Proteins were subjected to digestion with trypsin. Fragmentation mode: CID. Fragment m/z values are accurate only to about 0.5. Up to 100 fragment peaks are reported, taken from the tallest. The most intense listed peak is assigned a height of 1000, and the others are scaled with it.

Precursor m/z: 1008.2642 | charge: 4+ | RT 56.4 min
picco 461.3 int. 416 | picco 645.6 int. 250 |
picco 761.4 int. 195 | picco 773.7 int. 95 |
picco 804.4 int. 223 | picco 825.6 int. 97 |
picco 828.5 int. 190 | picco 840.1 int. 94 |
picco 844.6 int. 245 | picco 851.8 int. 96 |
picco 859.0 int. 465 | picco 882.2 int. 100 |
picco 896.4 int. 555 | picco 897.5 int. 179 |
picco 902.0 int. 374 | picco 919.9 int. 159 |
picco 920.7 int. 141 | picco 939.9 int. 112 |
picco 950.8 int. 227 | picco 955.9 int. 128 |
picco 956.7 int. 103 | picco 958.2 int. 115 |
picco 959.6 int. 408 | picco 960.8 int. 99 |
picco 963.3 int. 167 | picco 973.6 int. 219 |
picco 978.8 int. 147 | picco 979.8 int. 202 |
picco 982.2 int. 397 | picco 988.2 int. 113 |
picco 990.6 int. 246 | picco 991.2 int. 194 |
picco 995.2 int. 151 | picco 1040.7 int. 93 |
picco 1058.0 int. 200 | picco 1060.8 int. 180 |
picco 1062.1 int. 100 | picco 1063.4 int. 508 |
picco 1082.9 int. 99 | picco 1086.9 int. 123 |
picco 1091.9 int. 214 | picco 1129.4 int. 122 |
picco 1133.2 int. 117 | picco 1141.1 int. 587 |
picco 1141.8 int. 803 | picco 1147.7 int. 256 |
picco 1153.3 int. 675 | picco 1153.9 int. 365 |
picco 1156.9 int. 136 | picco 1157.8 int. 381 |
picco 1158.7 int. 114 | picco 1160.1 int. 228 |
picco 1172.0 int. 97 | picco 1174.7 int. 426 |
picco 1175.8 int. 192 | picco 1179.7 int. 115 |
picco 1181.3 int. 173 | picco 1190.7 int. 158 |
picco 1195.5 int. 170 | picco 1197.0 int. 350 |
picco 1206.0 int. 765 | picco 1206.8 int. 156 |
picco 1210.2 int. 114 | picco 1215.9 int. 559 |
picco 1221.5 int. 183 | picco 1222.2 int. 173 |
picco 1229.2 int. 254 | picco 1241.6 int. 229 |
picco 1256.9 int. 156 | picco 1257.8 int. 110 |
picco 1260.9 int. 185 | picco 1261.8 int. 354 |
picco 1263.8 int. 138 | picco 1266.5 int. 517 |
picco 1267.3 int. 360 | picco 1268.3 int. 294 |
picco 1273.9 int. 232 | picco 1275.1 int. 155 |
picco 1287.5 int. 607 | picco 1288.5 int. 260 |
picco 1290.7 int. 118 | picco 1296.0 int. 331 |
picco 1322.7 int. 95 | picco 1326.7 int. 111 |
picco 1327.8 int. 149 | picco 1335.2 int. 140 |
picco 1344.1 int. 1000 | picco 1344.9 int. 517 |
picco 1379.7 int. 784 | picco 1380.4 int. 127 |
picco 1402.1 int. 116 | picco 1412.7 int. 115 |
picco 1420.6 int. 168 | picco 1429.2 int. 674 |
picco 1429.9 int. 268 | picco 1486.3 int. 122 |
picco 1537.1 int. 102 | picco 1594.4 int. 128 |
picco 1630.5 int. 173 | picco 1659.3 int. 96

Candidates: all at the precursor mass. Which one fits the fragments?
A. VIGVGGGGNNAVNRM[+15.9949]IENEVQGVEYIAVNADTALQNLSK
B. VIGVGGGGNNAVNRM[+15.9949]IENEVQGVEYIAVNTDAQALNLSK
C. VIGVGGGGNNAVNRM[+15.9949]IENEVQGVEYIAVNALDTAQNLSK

B; VIGVGGGGNNAVNRM[+15.9949]IENEVQGVEYIAVNTDAQALNLSK.

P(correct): 99%
Fragment ions: 461.3 = y4; 645.6 = y6; 844.6 = y8; 959.6 = y9; 1174.7 = y11; 825.6 = b10; 896.4 = b11; 1412.7 = b15; 1063.4 = b21++; 1091.9 = b22++; 1141.1 = b23++; 1206.0 = b24++; 1287.5 = b25++; 1344.1 = b26++; 897.5 = b11 13C; 960.8 = y9 13C; 1175.8 = y11 13C